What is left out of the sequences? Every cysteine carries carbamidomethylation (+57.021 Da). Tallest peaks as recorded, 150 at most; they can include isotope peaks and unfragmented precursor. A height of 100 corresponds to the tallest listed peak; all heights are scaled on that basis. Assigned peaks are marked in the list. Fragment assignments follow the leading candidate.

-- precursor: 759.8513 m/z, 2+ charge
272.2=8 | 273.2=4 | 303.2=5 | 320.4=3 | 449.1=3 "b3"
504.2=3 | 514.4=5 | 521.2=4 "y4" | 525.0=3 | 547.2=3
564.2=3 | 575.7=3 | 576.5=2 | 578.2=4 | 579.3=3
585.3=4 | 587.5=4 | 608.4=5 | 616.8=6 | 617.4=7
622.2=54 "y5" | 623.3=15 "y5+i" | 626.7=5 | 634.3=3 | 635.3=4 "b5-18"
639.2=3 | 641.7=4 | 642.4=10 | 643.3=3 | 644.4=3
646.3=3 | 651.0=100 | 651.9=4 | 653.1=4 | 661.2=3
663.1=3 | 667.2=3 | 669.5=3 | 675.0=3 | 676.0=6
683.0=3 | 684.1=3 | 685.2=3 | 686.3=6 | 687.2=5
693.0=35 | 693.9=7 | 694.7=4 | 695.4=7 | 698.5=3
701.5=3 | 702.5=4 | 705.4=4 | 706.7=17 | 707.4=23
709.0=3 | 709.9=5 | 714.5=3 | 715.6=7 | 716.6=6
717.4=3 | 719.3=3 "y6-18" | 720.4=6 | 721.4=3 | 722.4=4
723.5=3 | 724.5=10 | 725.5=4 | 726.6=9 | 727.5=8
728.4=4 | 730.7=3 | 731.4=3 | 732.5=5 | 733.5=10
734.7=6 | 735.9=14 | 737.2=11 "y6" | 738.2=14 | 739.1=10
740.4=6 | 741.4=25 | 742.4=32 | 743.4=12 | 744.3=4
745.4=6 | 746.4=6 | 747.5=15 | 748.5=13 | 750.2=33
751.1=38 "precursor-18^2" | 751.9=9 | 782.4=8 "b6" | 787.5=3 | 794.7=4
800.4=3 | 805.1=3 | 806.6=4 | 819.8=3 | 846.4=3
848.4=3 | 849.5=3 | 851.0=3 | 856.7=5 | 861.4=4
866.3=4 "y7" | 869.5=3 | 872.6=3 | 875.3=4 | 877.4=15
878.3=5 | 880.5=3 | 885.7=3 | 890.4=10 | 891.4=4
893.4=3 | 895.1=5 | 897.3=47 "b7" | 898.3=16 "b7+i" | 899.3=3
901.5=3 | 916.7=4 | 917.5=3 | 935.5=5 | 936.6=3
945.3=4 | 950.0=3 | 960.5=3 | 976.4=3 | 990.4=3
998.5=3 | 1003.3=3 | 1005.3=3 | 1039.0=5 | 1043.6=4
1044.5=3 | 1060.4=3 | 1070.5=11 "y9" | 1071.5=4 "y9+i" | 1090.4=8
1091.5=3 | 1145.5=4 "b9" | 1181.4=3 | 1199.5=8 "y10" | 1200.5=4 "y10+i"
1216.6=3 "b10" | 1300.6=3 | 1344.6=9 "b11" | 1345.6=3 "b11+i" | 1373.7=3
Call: YREGFEDTFAQR
Match confidence: 99%
Mods: none; Elemental formula: C67H95N19O22; Theoretical neutral mass: 1517.6899 Da; Error: -1.2 ppm; Explained intensity: 23%; Bonds covered: 9 of 11; Protein match: Synaptogyrin (CGI_10012982, K1QGZ9); Taxon: Magallana gigas

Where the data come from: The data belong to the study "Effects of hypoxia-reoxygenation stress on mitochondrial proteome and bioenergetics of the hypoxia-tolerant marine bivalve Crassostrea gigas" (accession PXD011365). The biological source of the sample is Magallana gigas. Recorded for this sample: material: gill mitochondria; extract: phosphoprotein-enriched mitochondrial proteins. Protein cleavage by trypsin. Expect fragment mass errors of up to 0.5 m/z.